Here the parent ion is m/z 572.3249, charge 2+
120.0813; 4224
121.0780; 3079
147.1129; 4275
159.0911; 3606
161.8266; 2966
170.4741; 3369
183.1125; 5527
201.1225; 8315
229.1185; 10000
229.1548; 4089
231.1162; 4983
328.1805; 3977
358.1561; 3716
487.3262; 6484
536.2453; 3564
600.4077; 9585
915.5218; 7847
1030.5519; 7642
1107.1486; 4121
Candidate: IDEWLALGVK
Certainty: confident, 99%
Theoretical neutral mass: 1142.6336 Da
Precursor mass error: +1.5 ppm
Matched intensity: 65%
Cleavages seen: 6 of 9
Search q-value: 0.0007
Organism: Physcomitrium patens
Precursor neutral mass: 1142.635 Da
Peak annotations:
- b2, 229.1185
- y6, 600.4077
- a2, 201.1225
- y8, 915.5218
- y9, 1030.5519
- y5, 487.3262
- y1, 147.1129
- y2-17, 229.1548
- b3, 358.1561
- Imm-W, 159.0911

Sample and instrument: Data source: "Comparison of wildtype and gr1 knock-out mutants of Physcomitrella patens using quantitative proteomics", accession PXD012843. The sample was prepared from Physcomitrium patens. Recorded for this sample: material: protonema; treatment: high light; time: 1 h; mixed genotypes: wild type background (plastid roGFP2 sensor line) and gr1 knockout. Digestion enzyme: trypsin. Instrument: Q Exactive; fragmentation: HCD.